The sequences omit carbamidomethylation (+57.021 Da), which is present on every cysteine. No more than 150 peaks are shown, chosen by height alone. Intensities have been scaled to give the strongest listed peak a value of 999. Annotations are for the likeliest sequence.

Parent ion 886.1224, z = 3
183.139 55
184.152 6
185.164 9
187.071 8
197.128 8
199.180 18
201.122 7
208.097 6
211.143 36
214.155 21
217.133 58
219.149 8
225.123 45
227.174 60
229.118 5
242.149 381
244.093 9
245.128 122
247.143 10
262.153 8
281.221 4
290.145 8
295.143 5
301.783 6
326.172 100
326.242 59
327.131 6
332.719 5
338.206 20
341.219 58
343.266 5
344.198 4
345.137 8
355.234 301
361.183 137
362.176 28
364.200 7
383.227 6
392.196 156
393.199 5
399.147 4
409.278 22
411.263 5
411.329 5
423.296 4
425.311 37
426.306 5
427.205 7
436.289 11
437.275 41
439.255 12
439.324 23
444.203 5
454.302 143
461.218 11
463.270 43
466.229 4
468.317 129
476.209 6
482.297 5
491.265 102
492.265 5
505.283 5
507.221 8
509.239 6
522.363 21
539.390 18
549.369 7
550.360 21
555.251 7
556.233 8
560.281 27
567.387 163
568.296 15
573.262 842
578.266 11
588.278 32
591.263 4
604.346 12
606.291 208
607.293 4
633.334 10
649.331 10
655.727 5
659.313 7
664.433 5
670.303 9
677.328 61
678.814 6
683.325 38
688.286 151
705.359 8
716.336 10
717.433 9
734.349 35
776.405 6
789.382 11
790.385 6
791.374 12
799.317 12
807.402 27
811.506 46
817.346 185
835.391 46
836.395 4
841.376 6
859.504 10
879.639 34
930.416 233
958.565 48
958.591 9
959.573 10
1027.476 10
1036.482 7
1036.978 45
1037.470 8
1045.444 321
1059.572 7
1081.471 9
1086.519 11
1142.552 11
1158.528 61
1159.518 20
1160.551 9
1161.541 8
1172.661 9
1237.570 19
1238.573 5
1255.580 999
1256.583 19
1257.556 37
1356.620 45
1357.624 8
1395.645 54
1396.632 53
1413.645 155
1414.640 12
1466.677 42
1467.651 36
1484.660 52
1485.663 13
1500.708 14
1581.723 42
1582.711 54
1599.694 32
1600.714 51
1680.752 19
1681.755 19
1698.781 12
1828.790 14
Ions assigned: y2 (290.145), y3 (361.183), y4 (476.209), y5 (573.262), y6 (688.286), y8 (930.416), y9 (1045.444), y10 (1158.528), y11 (1255.580), y12 (1356.620), y12^2 (678.814), y13 (1413.645), y16 (1698.781), b2 (242.149), b3 (355.234), b4 (468.317), b5 (567.387), b6 (664.433), b7 (811.506), b8 (958.565), b10 (1172.661), y5-H2O (555.251), y5-NH3 (556.233), y7-H2O (799.317), y11-H2O (1237.570), y12-NH3^2 (670.303), y13-H2O (1395.645), y14-H2O (1466.677), y14-NH3 (1467.651), y16-H2O (1680.752), y16-NH3^2 (841.376), y19-H2O^2 (1036.482), y19-NH3^2 (1036.978), y20-NH3^2 (1086.519), y21-H2O^2 (1142.552), b2-NH3 (225.123), b3-NH3 (338.206), b5-H2O (549.369), b5-NH3 (550.360), a2 (214.155), a5 (539.390), int. DA (187.071), int. VP (197.128), int. IL-CO (199.180), int. ID-CO (201.122), int. PI (211.143), int. PF-CO (217.133), int. FV-CO (219.149), int. IL (227.174), int. ID (229.118), int. DAG (244.093), int. PF (245.128), int. FV (247.143), int. FF (295.143), int. PID (326.172), int. ILV (326.242), int. VPF (344.198), int. PFF (392.196), int. ILVP (423.296), int. PIDL (439.255), int. QILV (454.302), int. VPFF (491.265), int. FFVD (509.239), int. PIDLE (568.296), int. PFFVD (606.291), int. PFFVDA (677.328), int. PIDLED (683.325), int. PFF iso1 (393.199), int. VPFF iso1 (492.265), int. PFFVD iso1 (607.293), b8 iso1 (959.573), y11-H2O iso1 (1238.573), y11 iso1 (1256.583), y12 iso1 (1357.624), y13 iso1 (1414.640), y16-H2O iso1 (1681.755)
Proposed peptide: IQILVPFFVDAGTPIDLEDPDADR
ID confidence: 99%
Mods: none; Formula: C121H186N28O39; Calculated monoisotopic mass: 2655.3432 Da; Mass error: +0.8 ppm; Share of listed intensity explained: 80%; Bonds covered: 19 of 23; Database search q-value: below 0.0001; Observed mass: 2655.345 Da; Order taken from the database: I1-Q2, V9-D10, L17-E18, D23-R24

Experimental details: Source organism: Sordaria macrospora. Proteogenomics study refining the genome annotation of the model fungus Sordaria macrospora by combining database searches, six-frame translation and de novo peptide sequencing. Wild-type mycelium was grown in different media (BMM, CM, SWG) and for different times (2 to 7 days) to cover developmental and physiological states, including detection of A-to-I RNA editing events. Recorded for this sample: strain: R19027 (wild type); genotype: wild type; genome: PRJNA391581; material: mycelium; time: 7 days; medium: BMM liquid medium; method: trypsin digestion, pH 8. The digestion used trypsin.